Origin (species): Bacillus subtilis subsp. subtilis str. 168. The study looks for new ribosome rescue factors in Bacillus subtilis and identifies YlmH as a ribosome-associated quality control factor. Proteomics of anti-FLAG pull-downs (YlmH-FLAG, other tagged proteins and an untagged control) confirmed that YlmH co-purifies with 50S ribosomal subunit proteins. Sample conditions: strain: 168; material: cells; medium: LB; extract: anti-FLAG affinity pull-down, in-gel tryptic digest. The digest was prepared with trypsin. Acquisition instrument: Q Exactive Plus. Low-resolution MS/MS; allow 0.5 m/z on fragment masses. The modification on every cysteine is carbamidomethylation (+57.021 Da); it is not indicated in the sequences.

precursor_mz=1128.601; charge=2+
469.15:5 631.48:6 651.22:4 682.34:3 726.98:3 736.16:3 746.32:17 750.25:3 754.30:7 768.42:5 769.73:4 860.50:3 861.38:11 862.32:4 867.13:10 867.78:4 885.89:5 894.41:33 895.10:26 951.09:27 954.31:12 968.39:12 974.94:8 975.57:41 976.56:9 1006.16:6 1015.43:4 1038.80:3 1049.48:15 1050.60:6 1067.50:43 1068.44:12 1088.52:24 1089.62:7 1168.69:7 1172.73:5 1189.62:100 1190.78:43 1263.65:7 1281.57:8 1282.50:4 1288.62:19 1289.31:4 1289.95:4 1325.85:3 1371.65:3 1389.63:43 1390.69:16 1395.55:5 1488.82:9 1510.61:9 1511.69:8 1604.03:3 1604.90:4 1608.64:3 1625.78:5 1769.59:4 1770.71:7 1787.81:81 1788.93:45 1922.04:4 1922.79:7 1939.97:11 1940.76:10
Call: LLEIPSDVTVTLNDN[Deamidated]NTVAVK (95%)
Modified residues: deamidation on N15
Bonds covered: 13 of 20
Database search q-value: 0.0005
Source protein: Large ribosomal subunit protein uL6 (rplF, P46898)
Residues: 8-28
Residues whose order the peaks leave open: P5-D7, N16-V18, A19-K21
Peaks accounted for: 631.48 y6, 746.32 y7, 861.38 y8, 975.57 y9, 1088.52 y10, 1189.62 y11, 1288.62 y12, 1389.63 y13, 1488.82 y14, 1787.81 y17, 894.41 y17++, 951.09 y18++, 1015.43 y19++, 469.15 b4, 768.42 b7, 968.39 b9, 1067.50 b10, 1168.69 b11, 1281.57 b12, 1510.61 b14, 1625.78 b15, 1939.97 b18, 1371.65 y13-H2O, 1770.71 y17-NH3, 750.25 b7-H2O, 1049.48 b10-H2O, 1263.65 b12-H2O, 1608.64 b15-NH3, 1922.04 b18-H2O, 1922.79 b18-NH3, 862.32 y8 13C, 976.56 y9 13C, 1050.60 b10-H2O 13C, 1068.44 b10 13C, 1089.62 y10 13C, 1190.78 y11 13C, 1282.50 b12 13C, 1390.69 y13 13C, 1511.69 b14 13C, 1788.93 y17 13C